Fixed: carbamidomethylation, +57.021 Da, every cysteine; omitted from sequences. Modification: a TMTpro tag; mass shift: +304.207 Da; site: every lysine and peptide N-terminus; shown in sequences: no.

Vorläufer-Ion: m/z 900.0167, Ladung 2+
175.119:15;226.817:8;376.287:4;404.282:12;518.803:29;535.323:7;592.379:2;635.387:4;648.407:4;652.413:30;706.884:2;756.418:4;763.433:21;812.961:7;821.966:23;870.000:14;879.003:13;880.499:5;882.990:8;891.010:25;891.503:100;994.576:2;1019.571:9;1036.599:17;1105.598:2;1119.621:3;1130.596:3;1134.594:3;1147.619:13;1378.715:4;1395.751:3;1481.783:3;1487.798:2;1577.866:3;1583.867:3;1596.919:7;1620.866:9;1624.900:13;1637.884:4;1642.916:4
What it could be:
  VMIDNNRPPAVLR (prob. 0.99)
Modifications: only the fixed ones | Molecular formula: C72[13C]7H136N22[15N]2O21S | Precursor error: -1.1 ppm | Share of listed intensity explained: 76% | Bond coverage: 8 of 12 | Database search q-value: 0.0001 | Neutral mass: 1798.019 Da | Order not shown by the fragments: N5-R7, P8-A10
Ions assigned:
175.12,y1
376.29,a1
404.28,b1
518.80,y9 2+
535.32,b2
635.39,y6-NH3
648.41,b3
652.41,y6
706.88,b10 2+
756.42,b11 2+
763.43,b4
812.96,b12 2+
891.01,p-H2O 2+
891.50,p-NH3 2+
1019.57,y9-NH3
1036.60,y9
1119.62,a7
1130.60,b7-NH3
1134.59,y10-NH3
1147.62,b7
1378.72,y12-NH3
1395.75,y12
1596.92,a12
1624.90,b12

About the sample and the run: Proteins were subjected to digestion with trypsin. Spectra from Orbitrap Fusion Lumos.